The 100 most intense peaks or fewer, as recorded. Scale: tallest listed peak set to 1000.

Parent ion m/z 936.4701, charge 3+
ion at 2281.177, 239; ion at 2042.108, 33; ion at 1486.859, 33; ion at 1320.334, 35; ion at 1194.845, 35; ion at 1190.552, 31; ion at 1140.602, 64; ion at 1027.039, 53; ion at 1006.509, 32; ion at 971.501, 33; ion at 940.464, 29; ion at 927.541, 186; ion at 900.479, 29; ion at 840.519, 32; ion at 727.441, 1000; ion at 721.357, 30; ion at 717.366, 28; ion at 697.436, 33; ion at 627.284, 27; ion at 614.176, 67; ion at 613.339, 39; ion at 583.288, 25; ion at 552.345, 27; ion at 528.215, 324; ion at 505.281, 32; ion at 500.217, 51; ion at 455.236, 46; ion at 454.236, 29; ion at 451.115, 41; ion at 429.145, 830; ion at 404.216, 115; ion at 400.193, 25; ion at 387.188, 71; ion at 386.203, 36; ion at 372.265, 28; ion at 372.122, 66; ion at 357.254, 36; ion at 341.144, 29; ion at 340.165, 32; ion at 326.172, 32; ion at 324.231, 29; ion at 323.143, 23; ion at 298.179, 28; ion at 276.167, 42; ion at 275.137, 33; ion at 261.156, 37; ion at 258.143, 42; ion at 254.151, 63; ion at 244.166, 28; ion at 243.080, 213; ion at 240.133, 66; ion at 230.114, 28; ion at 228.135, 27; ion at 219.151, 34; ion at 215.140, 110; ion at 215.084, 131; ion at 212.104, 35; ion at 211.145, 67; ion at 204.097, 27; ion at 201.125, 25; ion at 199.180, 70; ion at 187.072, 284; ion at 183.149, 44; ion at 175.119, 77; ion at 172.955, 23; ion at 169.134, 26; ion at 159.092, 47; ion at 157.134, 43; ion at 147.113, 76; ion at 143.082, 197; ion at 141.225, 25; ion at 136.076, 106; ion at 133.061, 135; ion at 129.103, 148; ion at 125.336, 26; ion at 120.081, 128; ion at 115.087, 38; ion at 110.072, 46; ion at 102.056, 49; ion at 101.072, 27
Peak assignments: y1 (147.11), y3 (404.22), y6 (727.44), y7 (840.52), y18++ (1027.04), y20++ (1140.60), b2 (243.08), b3 (372.12), b4 (429.15), b5 (528.22), b6 (627.28), y1-H2O (129.10), y2-H2O (258.14), y3-H2O (386.20), y3-NH3 (387.19), a2 (215.08), a5 (500.22), int IP-CO (183.15), int EG (187.07), int SI (201.13), int IP (211.15), int VQ (228.14), int SIP (298.18), int IPL (324.23), Imm-Q (101.07), Imm-E (102.06), Imm-H (110.07)
Likeliest peptide: C[Pyro-carbamidomethyl]VEGVVQDSIDHTC[Carbamidomethyl]LALSIPLLQEK (toss-up, 40%)
Measured neutral mass: 2806.388 Da

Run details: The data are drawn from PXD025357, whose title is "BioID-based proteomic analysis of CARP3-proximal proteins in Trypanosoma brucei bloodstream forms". The sample comes from Trypanosoma brucei. Sample conditions: material: cells; time: bloodstream form. The peptides come from proteins digested with trypsin. Mass spectrometer used: Q Exactive. Peaks come from MaxQuant's processed lists, in which most multiply charged fragments are given as 1+.